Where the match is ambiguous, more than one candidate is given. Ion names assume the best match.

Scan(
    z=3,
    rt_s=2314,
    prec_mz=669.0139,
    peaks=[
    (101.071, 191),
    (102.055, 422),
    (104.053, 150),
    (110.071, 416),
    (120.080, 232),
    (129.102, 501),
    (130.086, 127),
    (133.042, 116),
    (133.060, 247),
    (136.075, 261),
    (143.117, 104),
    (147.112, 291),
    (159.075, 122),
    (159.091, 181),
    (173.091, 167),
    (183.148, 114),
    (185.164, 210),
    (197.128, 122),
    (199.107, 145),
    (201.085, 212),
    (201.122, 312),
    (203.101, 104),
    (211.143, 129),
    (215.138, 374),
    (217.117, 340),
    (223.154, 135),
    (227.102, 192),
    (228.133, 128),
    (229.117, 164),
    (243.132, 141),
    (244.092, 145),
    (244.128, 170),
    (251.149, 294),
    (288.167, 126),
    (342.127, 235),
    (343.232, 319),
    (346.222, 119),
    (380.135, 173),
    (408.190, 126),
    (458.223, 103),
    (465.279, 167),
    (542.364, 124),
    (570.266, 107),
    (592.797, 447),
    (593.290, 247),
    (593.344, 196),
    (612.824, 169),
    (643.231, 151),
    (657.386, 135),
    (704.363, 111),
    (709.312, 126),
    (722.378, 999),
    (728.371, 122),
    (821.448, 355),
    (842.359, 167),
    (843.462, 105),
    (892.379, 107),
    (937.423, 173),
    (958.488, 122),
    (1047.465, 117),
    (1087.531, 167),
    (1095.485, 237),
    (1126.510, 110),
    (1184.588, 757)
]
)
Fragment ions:
- y1, 147.11
- y3, 343.23
- y5, 542.36
- y6, 657.39
- y7, 843.46
- y8, 958.49
- y9, 1087.53
- y10, 1184.59
- y10²⁺, 592.80
- b2, 251.15
- b4, 465.28
- b6, 722.38
- b7, 821.45
- y1-H2O, 129.10
- y1-NH3, 130.09
- b3-H2O, 346.22
- b5-H2O²⁺, 288.17
- b6-H2O, 704.36
- a2, 223.15
- internal-VP, 197.13
- internal-PE-CO, 199.11
- internal-EV-CO, 201.12
- internal-LT, 215.14
- internal-PE, 227.10
- internal-EV, 229.12
- internal-PED, 342.13
- internal-TQEV, 458.22
- internal-PEDWD, 643.23
- imm Q, 101.07
- imm E, 102.06
- imm H, 110.07
- imm W, 159.09
Matches:
1) HLLTQEVPEDWDAKPVK [confident, 99%]
Modified residues: none | Formula: C91H141N23O28 | Precursor error: -5.9 ppm | Intensity explained: 61% | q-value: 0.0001 | Protein: Protein disulfide-isomerase (LOC116295368, A0A6P8I2E5) | Position in protein: 351-367 | Precursor neutral mass: 2004.020 Da | Termini: one end was not made by the enzyme | Order not shown by the fragments: H1-L2, L3-T4, Q5-E6, A13-K14, P15-V16

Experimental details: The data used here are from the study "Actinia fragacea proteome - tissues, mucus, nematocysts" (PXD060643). Organism(s): Actinia fragacea. Sample conditions: extract: SDT buffer protein extract, trypsin digest. The peptides come from proteins digested with trypsin. The instrument in this experiment was Q Exactive HF; ions were fragmented by HCD.